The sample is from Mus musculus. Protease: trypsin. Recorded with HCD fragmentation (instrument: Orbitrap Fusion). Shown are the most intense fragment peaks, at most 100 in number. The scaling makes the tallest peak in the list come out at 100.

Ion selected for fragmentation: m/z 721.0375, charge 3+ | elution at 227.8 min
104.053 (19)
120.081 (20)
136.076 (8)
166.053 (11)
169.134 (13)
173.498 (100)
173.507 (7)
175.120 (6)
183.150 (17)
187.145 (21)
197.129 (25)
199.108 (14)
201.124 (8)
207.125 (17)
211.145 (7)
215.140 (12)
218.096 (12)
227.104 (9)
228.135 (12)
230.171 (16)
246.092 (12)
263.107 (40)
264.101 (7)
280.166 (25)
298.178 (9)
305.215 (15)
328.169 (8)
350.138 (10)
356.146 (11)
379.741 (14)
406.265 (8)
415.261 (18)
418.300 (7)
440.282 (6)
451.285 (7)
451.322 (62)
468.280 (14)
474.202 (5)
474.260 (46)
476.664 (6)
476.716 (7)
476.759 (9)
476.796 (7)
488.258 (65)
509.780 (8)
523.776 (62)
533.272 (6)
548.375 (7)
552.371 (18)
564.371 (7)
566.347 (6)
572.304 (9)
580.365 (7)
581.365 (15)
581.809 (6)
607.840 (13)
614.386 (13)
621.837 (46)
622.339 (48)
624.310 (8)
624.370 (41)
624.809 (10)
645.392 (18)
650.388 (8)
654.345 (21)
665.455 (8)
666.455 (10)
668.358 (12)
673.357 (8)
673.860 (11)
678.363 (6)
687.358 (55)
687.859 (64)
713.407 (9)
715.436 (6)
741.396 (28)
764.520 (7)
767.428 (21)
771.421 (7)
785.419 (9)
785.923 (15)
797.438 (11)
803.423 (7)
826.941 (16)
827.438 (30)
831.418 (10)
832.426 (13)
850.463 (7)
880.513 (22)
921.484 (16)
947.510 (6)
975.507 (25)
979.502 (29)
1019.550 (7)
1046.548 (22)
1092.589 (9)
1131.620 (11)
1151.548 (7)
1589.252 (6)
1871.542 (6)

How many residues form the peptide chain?
A total of 16 residues.

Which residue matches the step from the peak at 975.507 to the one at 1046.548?
The gap is 71.041, which matches alanine (A), residue mass 71.037.

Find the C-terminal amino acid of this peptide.
The residue is asparagine (N).

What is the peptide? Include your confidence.
[TMTpro]-YIC[Carbamidomethyl]PHAPVMPVTLNMN
Est. probability: 0.99

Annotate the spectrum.
264.101 y2, 468.280 b1, 581.365 b2, 741.396 b3, 975.507 b5, 488.258 b5(2+), 1046.548 b6, 523.776 b6(2+), 572.304 b7(2+), 621.837 b8(2+), 687.358 b9(2+), 785.419 b11(2+), 246.092 y2-H2O, 474.202 y4-NH3, 826.941 b12-H2O(2+), 440.282 a1, 713.407 a3, 947.510 a5, 280.166 int PVT-H2O, 298.178 int PVT, 328.169 int PVM, 104.053 Imm-M, 136.076 Imm-Y, 305.215 tag ion, 622.339 b8(2+) isotope, 687.859 b9(2+) isotope, 785.923 b11(2+) isotope, 827.438 b12-H2O(2+) isotope

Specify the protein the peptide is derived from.
Acyl-protein thioesterase 1 (Lypla1, P97823), residues 51 to 66.